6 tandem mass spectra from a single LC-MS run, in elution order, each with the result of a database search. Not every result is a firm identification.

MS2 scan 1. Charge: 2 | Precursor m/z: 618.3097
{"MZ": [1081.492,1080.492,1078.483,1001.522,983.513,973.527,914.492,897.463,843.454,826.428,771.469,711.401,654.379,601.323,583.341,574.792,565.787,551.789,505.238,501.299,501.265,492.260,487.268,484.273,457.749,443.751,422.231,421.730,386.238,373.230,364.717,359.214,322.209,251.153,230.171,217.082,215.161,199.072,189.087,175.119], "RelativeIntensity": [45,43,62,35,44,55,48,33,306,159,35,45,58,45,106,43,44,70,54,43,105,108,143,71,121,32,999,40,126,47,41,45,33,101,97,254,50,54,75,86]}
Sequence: [TMT6plex]-EVTGN[Deamidated]NSER, 40%
Assigned peaks: [(230.17, "whole tag"), (175.12, "y1+"), (505.24, "y4+"), (359.21, "b1+")]

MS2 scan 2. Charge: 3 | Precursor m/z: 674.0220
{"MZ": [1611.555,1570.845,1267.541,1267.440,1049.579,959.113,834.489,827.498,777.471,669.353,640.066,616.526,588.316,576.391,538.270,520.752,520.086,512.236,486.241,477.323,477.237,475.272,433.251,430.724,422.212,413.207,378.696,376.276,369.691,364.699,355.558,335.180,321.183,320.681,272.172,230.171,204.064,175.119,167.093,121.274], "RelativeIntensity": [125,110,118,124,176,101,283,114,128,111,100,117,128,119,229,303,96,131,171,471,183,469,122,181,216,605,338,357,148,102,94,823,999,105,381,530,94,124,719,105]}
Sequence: [TMT6plex]-ASSH[Carbamidomethyl]SSQSQGGGSVTK[TMT6plex], 90%
Modified residues: a TMT 6/10/11-plex tag on the N-terminus, carbamidomethylation on H4 and a TMT 6/10/11-plex tag on K16
Theoretical neutral mass: 2019.0387 Da
Mass error: +2.7 ppm
Order not shown by the fragments: A1-S3, S8-Q9, G11-S13
Assigned peaks: [(335.18, "b4++"), (413.21, "b6-H2O++"), (230.17, "whole tag"), (477.32, "y2+"), (475.27, "b3+"), (376.28, "y1+"), (378.70, "b5++"), (520.75, "b8-H2O++"), (834.49, "y7+"), (422.21, "b6++"), (477.24, "b7-H2O++"), (1049.58, "y9+"), (486.24, "b7++"), (369.69, "b5-H2O++"), (777.47, "y6+"), (576.39, "y3+"), (669.35, "b4+")]

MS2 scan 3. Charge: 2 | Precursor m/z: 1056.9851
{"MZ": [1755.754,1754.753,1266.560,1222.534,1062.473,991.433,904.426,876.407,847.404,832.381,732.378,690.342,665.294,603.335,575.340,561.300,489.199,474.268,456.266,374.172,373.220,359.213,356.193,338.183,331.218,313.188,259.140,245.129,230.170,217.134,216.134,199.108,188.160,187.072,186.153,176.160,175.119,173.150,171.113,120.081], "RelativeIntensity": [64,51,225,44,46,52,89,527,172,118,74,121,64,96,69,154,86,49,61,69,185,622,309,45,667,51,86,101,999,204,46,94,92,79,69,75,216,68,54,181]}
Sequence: [TMT6plex]-EPFEDGFAN[Deamidated]GEESTPTR, 99%
Modified residues: a TMT 6/10/11-plex tag on the N-terminus and deamidation on N9
Theoretical neutral mass: 2111.9486 Da
Mass error: +3.3 ppm
Order not shown by the fragments: G10-E11, P15-T16
Assigned peaks: [(230.17, "whole tag"), (331.22, "a1+"), (359.21, "b1+"), (876.41, "y8+"), (356.19, "y3-NH3+"), (1266.56, "y12+"), (175.12, "y1+"), (217.13, "internal PF-CO"), (373.22, "y3+"), (120.08, "Imm-F"), (847.40, "b5+"), (561.30, "y5+"), (690.34, "y6+"), (245.13, "internal PF"), (603.34, "b3+"), (199.11, "internal TP"), (904.43, "b6+"), (489.20, "internal PFED"), (259.14, "y2-NH3+"), (187.07, "internal AN[Deamidated]"), (732.38, "b4+"), (575.34, "a3+"), (374.17, "internal PFE"), (1755.75, "y16+ iso1"), (456.27, "b2+"), (171.11, "internal TP-CO"), (991.43, "y9+"), (1754.75, "y16+"), (474.27, "y4+"), (1062.47, "y10+")]

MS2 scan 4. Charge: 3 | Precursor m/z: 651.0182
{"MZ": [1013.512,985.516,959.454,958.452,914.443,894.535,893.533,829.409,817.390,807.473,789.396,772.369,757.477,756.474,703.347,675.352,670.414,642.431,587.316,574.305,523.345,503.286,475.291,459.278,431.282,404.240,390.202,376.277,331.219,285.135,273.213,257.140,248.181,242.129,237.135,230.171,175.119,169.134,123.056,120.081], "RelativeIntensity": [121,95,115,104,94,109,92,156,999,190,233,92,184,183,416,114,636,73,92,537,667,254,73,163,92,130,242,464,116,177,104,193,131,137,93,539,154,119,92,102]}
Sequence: [TMT6plex]-C[Carbamidomethyl]LPNDEVHNLIQLR with an M+1 precursor, 55%
Assigned peaks: [(230.17, "whole tag"), (503.29, "b2+"), (390.20, "b1+"), (757.48, "y6+ iso1"), (756.47, "y6+"), (829.41, "b5+"), (175.12, "y1+"), (959.45, "b6+ iso1"), (894.54, "y7+ iso1"), (958.45, "b6+"), (893.53, "y7+"), (642.43, "y5+"), (475.29, "a2+")]

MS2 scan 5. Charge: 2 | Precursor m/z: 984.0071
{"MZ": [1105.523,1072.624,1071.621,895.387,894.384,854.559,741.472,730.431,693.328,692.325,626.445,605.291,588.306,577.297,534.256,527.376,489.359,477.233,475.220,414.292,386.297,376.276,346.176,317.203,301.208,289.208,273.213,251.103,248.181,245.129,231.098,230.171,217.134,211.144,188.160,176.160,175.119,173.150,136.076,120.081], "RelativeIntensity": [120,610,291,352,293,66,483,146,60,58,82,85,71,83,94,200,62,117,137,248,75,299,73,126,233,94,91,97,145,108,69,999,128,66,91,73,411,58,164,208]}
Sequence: [TMT6plex]-SC[Carbamidomethyl]GASSDPLPFTELVR with an M+2 precursor, 90%
Modified residues: a TMT 6/10/11-plex tag on the N-terminus and carbamidomethylation on C2
Theoretical neutral mass: 1963.9876 Da
Order not shown by the fragments: S6-D7, P8-V15
Assigned peaks: [(230.17, "whole tag"), (1072.62, "y9+ iso1"), (175.12, "y1+"), (895.39, "b7+ iso1"), (894.38, "b7+"), (1071.62, "y9+"), (120.08, "Imm-F"), (475.22, "internal PFTE"), (317.20, "b1+"), (477.23, "b2+"), (289.21, "a1+"), (534.26, "b3+"), (605.29, "b4+"), (577.30, "a4+"), (346.18, "internal PFT"), (588.31, "internal PFTEL"), (693.33, "b5+ iso1"), (692.33, "b5+")]

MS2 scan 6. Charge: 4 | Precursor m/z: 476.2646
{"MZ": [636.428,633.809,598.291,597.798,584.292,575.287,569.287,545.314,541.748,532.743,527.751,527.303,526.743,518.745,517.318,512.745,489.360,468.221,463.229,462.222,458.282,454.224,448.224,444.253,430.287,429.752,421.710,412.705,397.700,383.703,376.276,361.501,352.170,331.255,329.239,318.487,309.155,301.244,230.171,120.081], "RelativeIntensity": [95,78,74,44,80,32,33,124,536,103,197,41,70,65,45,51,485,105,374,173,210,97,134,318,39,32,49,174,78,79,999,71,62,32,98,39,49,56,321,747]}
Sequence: [TMT6plex]-VESLQEEIAFLK[TMT6plex] plus a calcium ion in place of two protons (+37.947 Da), site not determined, 90%
Assigned peaks: [(376.28, "y1+"), (120.08, "Imm-F"), (489.36, "y2+"), (230.17, "whole tag"), (458.28, "b2+"), (545.31, "b3+"), (329.24, "b1+"), (636.43, "y3+"), (301.24, "a1+"), (517.32, "a3+"), (527.30, "b3-H2O+"), (430.29, "a2+")]

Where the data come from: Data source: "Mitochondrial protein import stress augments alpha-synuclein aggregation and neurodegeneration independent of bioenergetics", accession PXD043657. Sample organism: Mus musculus. Conditions of this sample: material: spinal cord, Triton X-100 insoluble fraction; extract: 0.5% Triton X-100 insoluble fraction. Proteolysis: trypsin. Measurements were performed with Orbitrap Fusion Lumos as the instrument.